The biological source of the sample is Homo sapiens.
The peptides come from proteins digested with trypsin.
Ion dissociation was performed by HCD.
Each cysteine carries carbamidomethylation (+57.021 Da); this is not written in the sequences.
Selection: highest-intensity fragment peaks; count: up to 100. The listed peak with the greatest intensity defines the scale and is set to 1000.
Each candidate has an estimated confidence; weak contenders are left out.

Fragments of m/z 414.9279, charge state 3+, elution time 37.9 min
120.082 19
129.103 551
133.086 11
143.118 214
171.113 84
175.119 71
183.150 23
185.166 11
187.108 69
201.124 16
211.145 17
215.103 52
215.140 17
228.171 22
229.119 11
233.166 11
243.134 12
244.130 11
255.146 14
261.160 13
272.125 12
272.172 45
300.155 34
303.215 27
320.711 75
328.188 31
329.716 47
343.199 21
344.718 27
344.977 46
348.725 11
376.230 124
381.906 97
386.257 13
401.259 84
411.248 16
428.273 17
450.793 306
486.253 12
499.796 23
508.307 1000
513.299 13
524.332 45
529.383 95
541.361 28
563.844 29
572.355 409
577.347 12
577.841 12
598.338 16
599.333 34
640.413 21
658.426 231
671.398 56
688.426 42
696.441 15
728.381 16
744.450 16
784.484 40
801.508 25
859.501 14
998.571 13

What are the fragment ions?
175.119 y1 +R, 272.172 y2 +P, 428.273 y3 +R, 541.361 y4 +I, 688.426 y5 +F, 344.718 y5^2, 801.508 y6 +L, 401.259 y6^2, 450.793 y7^2 +V, 508.307 y8^2 +D, 572.355 y9^2 +K, 381.906 y9^3, 228.171 b2 +VK, 343.199 b3 +D, 255.146 y2-17, 411.248 y3-17, 524.332 y4-17, 671.398 y5-17, 784.484 y6-17, 998.571 y8-17, 499.796 y8-17^2, 563.844 y9-17^2, 211.145 b2-17, 187.108 int(DV-28), 215.103 int(DV), 233.166 int(LF-28), 244.130 int(KD), 261.160 int(LF), 328.188 int(DVL), 120.082 Imm-F

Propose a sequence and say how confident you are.
VKDVLFIRPR
Est. probability: 99%
Other possibilities: none